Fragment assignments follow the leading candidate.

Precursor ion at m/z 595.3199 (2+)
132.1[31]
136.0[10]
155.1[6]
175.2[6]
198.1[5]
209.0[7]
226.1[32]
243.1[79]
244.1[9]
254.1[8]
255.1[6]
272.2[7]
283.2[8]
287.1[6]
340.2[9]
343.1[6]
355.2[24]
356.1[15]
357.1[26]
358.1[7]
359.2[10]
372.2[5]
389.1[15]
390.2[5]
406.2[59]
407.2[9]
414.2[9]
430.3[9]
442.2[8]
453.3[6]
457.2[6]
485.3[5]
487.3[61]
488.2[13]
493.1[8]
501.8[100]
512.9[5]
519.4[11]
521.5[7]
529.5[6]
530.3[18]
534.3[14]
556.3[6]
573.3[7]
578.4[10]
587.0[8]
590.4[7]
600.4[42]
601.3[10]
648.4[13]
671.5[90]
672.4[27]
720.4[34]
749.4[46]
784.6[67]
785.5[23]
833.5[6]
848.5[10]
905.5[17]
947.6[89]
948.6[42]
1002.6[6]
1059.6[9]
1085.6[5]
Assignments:
175.2 → y(1) +R
272.2 → y(2) +P
359.2 → y(3) +S
430.3 → y(4) +A
487.3 → y(5) +G
600.4 → y(6) +L
671.5 → y(7) +A
784.6 → y(8) +I
947.6 → y(9) +Y
243.1 → b(2) +NQ
406.2 → b(3) +Y
519.4 → b(4) +I
590.4 → b(5) +A
226.1 → b(2)-NH3
389.1 → b(3)-NH3
573.3 → b(5)-NH3
136.0 → imm. Y
390.2 → b(3)-NH3 13C
407.2 → b(3) 13C
488.2 → y(5) 13C
601.3 → y(6) 13C
672.4 → y(7) 13C
785.5 → y(8) 13C
948.6 → y(9) 13C
Rank 1: NQYIALGASPR
Conf.: 0.99
Mods: none
Molecular formula: C52H84N16O16
Theoretical neutral mass: 1188.6251 Da
Cleavages seen: 9 of 10
Measured neutral mass: 1188.625 Da
Order not fixed by the main ion series: N1-Q2

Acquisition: Conditions of this sample: organism: Ruminiclostridium cellulolyticum + Desulfovibrio vulgaris + Methanospirillum hungatei + Methanosaeta concilii; strain: H10 + Hildenborough + JF-1 + GP6; material: cells (quad-culture cell pellet); medium: modified VM medium with 10 g/L cellulose. The protein sample was treated with trypsin for digestion. These are HCD spectra acquired on LTQ Orbitrap Elite. Fragment tolerance: 0.5 m/z.